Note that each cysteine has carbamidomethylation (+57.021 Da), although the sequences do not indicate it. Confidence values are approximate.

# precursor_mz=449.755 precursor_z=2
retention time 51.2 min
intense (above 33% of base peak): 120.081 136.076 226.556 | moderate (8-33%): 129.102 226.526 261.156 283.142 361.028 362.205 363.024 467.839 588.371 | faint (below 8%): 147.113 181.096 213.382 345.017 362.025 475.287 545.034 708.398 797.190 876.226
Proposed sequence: FYLLTNK
Reliability: 99%
Chemical formula: C44H67N9O11; Monoisotopic mass: 897.4960 Da; Share of listed intensity explained: 48%; Backbone bonds with an ion: 5 of 6; Source protein: Prolyl endopeptidase (FOMPIDRAFT_1035541, S8EF69); Protein positions: 339-345; Order not shown by the fragments: F1-Y2
Ion assignments: imm F at 120.08, y1-H2O at 129.10, imm Y at 136.08, y1 at 147.11, y2 at 261.16, a2 at 283.14, y3 at 362.21, y4 at 475.29, y5 at 588.37

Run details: Sample origin: Fomitopsis pinicola. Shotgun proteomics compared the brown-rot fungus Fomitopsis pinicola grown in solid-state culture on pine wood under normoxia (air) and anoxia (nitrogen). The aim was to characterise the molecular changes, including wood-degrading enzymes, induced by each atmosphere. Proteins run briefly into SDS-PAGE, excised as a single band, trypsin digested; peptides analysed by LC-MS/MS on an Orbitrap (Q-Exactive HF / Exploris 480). Proteins were subjected to digestion with trypsin. Data acquired on Orbitrap Exploris 480.